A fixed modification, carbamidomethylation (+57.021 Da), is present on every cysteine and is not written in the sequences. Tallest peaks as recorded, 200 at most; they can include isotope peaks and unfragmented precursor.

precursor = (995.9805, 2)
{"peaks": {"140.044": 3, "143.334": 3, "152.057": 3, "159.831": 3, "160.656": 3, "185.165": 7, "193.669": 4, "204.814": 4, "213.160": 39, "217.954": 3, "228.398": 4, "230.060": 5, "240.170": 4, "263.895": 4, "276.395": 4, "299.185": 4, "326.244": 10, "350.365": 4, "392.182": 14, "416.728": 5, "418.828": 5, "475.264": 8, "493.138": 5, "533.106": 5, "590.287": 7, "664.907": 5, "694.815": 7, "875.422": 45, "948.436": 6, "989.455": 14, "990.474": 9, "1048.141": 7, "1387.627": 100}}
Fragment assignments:
mz,ion
185.165,a2
213.160,b2
326.244,b3
392.182,int. IYD
475.264,y4
590.287,y5
875.422,y8
989.455,y9
1387.627,y12
Top candidate: VIIYDPDWNPSTDTQAR (probable)
Elemental formula: C88H131N23O30; Mass error: +1.6 ppm; Bonds covered: 7 of 16; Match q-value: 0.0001; Source protein: DNA excision repair protein ERCC-6 (Ercc6, F8VPZ5); Taxon: Mus musculus; Order not fixed by the main ion series: V1-I2, Y4-D5, P6-W8, P10-T12, T14-R17

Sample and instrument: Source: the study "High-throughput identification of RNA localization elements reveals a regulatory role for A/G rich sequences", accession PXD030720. Sampled organism(s): Mus musculus. The study identifies RNA sequence elements in mouse 3′ UTRs that direct transcripts to neurites, using a massively parallel reporter assay in neuronal cell lines. Proteins binding the identified localization elements were found by pull-down with desthiobiotinylated RNA probes from lysates of differentiated CAD or N2a cells, followed by LC-MS/MS. Sample conditions: material: RNA pull-down eluate from differentiated neuronal cell lysate; extract: desthiobiotinylated RNA affinity purification. Proteins were cut into peptides with trypsin. The data come from Q Exactive HF. The peak lists were processed by MaxQuant, which moves fragments of known charge to their 1+ m/z.